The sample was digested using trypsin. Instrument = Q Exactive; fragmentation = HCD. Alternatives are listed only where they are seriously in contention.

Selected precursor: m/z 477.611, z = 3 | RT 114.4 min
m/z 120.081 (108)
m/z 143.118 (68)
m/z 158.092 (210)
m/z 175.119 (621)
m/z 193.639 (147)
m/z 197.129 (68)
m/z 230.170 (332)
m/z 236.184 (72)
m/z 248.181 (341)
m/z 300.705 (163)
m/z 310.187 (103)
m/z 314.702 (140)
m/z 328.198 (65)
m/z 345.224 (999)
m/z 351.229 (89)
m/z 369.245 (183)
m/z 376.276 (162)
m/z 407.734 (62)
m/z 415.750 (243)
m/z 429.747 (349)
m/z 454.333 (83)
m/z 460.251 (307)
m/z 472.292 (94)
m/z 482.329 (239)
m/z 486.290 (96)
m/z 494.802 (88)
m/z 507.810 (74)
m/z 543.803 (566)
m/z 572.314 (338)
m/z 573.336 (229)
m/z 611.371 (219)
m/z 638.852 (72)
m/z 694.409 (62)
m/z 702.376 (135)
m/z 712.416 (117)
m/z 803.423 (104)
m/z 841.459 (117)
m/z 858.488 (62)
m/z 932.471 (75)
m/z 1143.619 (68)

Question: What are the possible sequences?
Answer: (+229.16)-RLETELDGLR
Match confidence: very strong, 99%

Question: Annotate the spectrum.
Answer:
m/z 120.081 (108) [none]
m/z 143.118 (68) [none]
m/z 158.092 (210) [y1-NH3+]
m/z 175.119 (621) [y1+]
m/z 193.639 (147) [b1++]
m/z 197.129 (68) [none]
m/z 230.170 (332) [cleaved tag]
m/z 236.184 (72) [none]
m/z 248.181 (341) [none]
m/z 300.705 (163) [none]
m/z 310.187 (103) [none]
m/z 314.702 (140) [b3++]
m/z 328.198 (65) [y3-NH3+]
m/z 345.224 (999) [y3+]
m/z 351.229 (89) [none]
m/z 369.245 (183) [none]
m/z 376.276 (162) [none]
m/z 407.734 (62) [none]
m/z 415.750 (243) [none]
m/z 429.747 (349) [b5++]
m/z 454.333 (83) [none]
m/z 460.251 (307) [y4+]
m/z 472.292 (94) [none]
m/z 482.329 (239) [b2-NH3+]
m/z 486.290 (96) [b6++]
m/z 494.802 (88) [none]
m/z 507.810 (74) [none]
m/z 543.803 (566) [b7++]
m/z 572.314 (338) [b8++]
m/z 573.336 (229) [y5+]
m/z 611.371 (219) [b3-NH3+]
m/z 638.852 (72) [none]
m/z 694.409 (62) [none]
m/z 702.376 (135) [y6+]
m/z 712.416 (117) [b4-NH3+]
m/z 803.423 (104) [y7+]
m/z 841.459 (117) [b5-NH3+]
m/z 858.488 (62) [b5+]
m/z 932.471 (75) [y8+]
m/z 1143.619 (68) [b8+]

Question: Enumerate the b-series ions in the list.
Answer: b1, b3, b5, b6, b7 and b8.

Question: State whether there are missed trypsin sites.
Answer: 1 missed, following R1.

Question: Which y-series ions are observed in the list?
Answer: y1, y3, y4, y5, y6, y7 and y8.

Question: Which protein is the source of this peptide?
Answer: 3-hydroxyanthranilate 3,4-dioxygenase (HAAO, P46952), residues 108 to 117.